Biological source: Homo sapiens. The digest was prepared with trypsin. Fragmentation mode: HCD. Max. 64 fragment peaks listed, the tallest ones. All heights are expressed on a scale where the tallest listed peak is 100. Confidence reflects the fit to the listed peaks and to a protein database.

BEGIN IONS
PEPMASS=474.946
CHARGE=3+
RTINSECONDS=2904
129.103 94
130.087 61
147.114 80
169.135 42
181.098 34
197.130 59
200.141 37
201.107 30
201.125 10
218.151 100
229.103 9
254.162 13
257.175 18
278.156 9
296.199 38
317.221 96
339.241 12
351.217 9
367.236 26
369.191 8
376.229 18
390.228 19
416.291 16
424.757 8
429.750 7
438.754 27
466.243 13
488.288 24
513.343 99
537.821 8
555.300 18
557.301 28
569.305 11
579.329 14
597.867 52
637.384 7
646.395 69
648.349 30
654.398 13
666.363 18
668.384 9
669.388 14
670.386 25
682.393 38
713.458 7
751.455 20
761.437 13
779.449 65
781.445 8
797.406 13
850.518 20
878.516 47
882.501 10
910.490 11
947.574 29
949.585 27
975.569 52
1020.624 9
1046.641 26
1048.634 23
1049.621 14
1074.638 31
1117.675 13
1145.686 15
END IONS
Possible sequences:
- MPPRDLSLPVVAK (99%)
Molecular formula: C64H111N17O17S | Calculated mass: 1421.8065 Da | Matched intensity: 54% | Backbone bonds with an ion: 9 of 12 | Observed mass: 1421.816 Da | Order taken from the database: P3-L6
Assignments: 218.151 = y2+ | 513.343 = y5+ | 317.221 = y3+ | 129.103 = y1-H2O+ | 147.114 = y1+ | 646.395 = y12++ | 130.087 = y1-NH3+ | 597.867 = y11++ | 682.393 = int PRDLSL | 296.199 = int PVV | 200.141 = y2-H2O+ | 201.107 = a2+ | 367.236 = int PVVA | 666.363 = int PPRDLS | 257.175 = y5++ | 416.291 = y4+ | 579.329 = int PPRDL | 797.406 = b7+ | 466.243 = int PPRD | 910.490 = b8+ | 569.305 = int PRDLS | 201.125 = y2-NH3+ | 351.217 = int PPR | 229.103 = b2+ | 369.191 = int PRD | 637.384 = y12-H2O++ | 713.458 = y7+